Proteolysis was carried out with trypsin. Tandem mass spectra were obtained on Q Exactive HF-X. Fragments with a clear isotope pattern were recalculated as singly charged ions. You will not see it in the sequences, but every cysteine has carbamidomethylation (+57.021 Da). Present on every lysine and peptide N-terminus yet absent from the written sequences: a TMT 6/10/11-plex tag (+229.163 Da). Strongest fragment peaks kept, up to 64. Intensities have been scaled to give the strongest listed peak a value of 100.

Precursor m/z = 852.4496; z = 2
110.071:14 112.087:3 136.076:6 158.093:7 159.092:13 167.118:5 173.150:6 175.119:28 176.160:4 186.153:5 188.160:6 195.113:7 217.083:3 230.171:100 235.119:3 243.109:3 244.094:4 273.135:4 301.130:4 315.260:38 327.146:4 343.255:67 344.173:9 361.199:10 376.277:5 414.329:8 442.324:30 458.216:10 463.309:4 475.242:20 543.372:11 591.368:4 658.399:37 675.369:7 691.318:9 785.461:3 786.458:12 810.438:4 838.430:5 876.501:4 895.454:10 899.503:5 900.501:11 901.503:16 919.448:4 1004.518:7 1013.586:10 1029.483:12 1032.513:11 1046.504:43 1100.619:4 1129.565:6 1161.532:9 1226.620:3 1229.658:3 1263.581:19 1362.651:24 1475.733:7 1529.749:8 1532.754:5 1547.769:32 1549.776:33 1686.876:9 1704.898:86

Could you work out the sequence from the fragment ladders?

Precursor: m/z 852.4496; charge: 2+; neutral mass: 1702.885 Da.

y ions: C-terminus first, starting mass water plus a proton (19.018):
y1 175.119: +156.101 = R
y2 361.199: +186.080 = W
y3 475.242: +114.043 = N
y5 691.318: +216.076 = a gap that could be D + T, or E + S
y? 1046.504: +355.186 = a gap (residues unknown)
y? 1161.532: +115.028 = D
What is left from the last y ion to MH+: 542.36 = a gap (residues unknown)

The b-ion series, read from the N-terminus, with a start of 1.007 (one proton):
b1 343.255: +342.248 = L/I with the terminal +229.16
b2 442.324: +99.069 = V
b3 543.372: +101.048 = T
b4 658.399: +115.027 = D
b5 786.458: +128.059 = Q
b6 900.501: +114.043 = N
b7 1013.586: +113.085 = L/I
b8 1100.619: +87.033 = S
b9 1229.658: +129.039 = E
The whole peptide (MH+ - H2O) lies 456.22 above the last b ion, matching a gap (residues unknown)

Result: LVTDQNISENWR, 1702.884 Da (calculated). These steps cannot tell L from I.

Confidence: 0.99
Ion assignments:
m/z 175.119: y1
m/z 361.199: y2
m/z 475.242: y3
m/z 691.318: y5
m/z 1046.504: y8
m/z 1161.532: y9
m/z 343.255: b1
m/z 442.324: b2
m/z 543.372: b3
m/z 658.399: b4
m/z 786.458: b5
m/z 900.501: b6
m/z 1013.586: b7
m/z 1100.619: b8
m/z 1229.658: b9
m/z 158.093: y1-NH3
m/z 344.173: y2-NH3
m/z 458.216: y3-NH3
m/z 1029.483: y8-NH3
m/z 315.260: a1
m/z 414.329: a2
m/z 217.083: internal TD
m/z 243.109: internal QN
m/z 244.094: internal DQ
m/z 273.135: internal NW-CO
m/z 301.130: internal NW
m/z 112.087: R-NH3 immonium
m/z 159.092: W immonium
m/z 230.171: whole tag